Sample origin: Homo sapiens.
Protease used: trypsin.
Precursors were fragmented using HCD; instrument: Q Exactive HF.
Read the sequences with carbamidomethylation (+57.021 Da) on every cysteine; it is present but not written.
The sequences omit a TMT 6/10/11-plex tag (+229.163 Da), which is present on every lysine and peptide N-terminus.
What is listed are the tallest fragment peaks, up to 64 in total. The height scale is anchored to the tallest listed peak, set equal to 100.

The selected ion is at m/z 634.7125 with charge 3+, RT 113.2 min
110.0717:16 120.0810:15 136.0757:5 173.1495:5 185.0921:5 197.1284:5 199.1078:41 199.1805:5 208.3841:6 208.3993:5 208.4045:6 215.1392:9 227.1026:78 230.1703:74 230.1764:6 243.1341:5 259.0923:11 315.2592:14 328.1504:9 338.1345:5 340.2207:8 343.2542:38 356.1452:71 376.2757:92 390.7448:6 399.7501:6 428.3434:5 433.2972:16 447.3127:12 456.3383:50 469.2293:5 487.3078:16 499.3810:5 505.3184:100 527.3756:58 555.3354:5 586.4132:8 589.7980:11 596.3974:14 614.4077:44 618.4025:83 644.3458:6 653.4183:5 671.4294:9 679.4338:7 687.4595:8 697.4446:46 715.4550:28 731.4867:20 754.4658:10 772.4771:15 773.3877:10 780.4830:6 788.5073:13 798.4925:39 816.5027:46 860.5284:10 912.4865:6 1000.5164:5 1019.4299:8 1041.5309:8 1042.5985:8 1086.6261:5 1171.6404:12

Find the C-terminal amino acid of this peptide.
Lysine, symbol K.

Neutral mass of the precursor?
1901.116 Da, i.e. (m/z − 1.00728) × 3.

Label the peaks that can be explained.
ion	m/z
internal-TP	199.1078
internal-EI-CO	215.1392
internal-PE	227.1026
cleaved tag	230.1703
internal-EI	243.1341
internal-EE	259.0923
a1	315.2592
internal-TPE	328.1504
internal-PEE-H2O	338.1345
b1	343.2542
internal-PEE	356.1452
y1	376.2757
a2	428.3434
b2	456.3383
internal-PEEI	469.2293
y2-H2O	487.3078
a3	499.3810
y2	505.3184
b3	527.3756
a4	586.4132
b4-H2O	596.3974
b4	614.4077
y3	618.4025
a5	687.4595
b5-H2O	697.4446
b5	715.4550
y4	731.4867
a6	788.5073
b6-H2O	798.4925
b6	816.5027
y5	860.5284
b8	1042.5985
y7	1086.6261
b9	1171.6404

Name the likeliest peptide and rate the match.
#1 LLASTTPEEILEK | high

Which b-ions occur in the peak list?
b1, b2, b3, b4, b5, b6, b8 and b9.

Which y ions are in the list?
y1, y2, y3, y4, y5 and y7.

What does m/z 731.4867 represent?
The peak at m/z 731.4867 is assigned to y4, which represents the last 4 residues (ILEK), charge 1+.

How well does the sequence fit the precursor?
The calculated m/z comes out at 634.7115, for an error of +1.6 ppm.